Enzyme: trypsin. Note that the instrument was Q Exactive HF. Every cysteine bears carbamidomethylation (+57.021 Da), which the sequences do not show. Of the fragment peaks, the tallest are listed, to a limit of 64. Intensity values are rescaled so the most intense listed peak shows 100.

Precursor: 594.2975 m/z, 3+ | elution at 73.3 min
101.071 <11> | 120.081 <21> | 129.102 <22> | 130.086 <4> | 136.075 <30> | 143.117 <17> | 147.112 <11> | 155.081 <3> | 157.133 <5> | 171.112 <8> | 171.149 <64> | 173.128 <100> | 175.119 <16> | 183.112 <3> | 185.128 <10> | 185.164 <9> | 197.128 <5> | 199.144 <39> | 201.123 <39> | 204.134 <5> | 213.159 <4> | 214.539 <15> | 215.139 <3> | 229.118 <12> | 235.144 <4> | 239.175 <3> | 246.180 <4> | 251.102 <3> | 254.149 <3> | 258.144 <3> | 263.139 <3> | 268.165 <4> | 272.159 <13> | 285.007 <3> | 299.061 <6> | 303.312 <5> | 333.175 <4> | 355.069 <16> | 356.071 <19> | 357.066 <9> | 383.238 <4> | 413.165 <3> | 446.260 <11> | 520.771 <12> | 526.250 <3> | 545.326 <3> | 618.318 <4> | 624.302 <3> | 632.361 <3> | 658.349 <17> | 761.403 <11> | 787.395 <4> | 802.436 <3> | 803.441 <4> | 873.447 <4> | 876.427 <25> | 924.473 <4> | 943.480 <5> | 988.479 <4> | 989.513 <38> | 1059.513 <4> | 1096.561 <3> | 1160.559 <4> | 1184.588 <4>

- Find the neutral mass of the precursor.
  Neutral mass = 3 × (m/z − 1.00728) = 1779.871 Da.

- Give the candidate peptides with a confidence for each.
  TVAVYSTADTELM(+15.99)HVK
Confidence: 99%
Other possibilities: none in contention

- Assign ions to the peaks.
  y1 147.112, y2 246.180, y3 383.238, y7 873.447, y8 988.479, y9 1059.513, y10 1160.559, y11^2 624.302, b2 201.123, b3 272.159, y1-H2O 129.102, y1-NH3 130.086, y8-CH4SO 924.473, y10-CH4SO 1096.561, b2-H2O 183.112, b3-H2O 254.149, a2 173.128, Y immonium 136.075

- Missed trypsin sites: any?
  None.

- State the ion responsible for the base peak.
  Peak m/z 173.128 -> a2: the first 2 residues (TV), charge 1+, minus CO.

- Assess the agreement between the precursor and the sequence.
  The theoretical m/z is 594.2977, which gives an error of -0.4 ppm.

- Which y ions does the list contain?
  y1, y2, y3, y7, y8, y9, y10 and y11.